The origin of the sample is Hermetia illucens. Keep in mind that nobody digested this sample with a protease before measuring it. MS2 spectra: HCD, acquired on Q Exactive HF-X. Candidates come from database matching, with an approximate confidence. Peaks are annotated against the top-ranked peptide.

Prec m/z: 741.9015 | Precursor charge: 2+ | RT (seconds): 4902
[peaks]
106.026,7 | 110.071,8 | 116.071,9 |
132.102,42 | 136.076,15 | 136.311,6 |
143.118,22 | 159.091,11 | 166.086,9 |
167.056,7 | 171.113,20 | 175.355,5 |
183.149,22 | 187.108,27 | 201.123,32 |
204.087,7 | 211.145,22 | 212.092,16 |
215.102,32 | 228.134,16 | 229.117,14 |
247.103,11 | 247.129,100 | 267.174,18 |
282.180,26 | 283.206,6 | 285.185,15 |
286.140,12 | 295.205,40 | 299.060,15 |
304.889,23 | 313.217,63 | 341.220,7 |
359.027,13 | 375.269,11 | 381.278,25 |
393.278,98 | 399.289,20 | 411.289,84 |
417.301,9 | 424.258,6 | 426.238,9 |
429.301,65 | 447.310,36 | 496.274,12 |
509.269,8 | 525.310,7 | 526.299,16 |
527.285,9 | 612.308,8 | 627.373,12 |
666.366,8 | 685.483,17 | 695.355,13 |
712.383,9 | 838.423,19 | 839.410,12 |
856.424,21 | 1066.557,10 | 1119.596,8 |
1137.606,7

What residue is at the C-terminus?
Leucine or isoleucine, written L/I.

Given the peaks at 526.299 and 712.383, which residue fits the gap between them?
Gap 186.084: tryptophan (W), residue mass 186.079.

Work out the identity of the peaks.
132.102 → y1 +L
247.129 → y2 +D
627.373 → y6
171.113 → b2 +GL
228.134 → b3 +G
341.220 → b4 +L
526.299 → b6 +NA
712.383 → b7 +W
856.424 → b9 +GS
1137.606 → b12 +PLA
229.117 → y2-H2O
509.269 → b6-NH3
695.355 → b7-NH3
838.423 → b9-H2O
839.410 → b9-NH3
1119.596 → b12-H2O
143.118 → a2
282.180 → int(PLA)
286.140 → int(AVD)
496.274 → int(PLAVD)
159.091 → imm W

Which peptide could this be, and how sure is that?
1. GLGLNAWGSPLAVDL | 0.99

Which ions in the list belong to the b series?
b2, b3, b4, b6, b7, b9 and b12.

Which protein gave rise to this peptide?
Uncharacterized protein (HERILL_LOCUS3990, A0A7R8UHR6), residues 83 to 97; the same sequence is also encoded elsewhere (other genes: 1).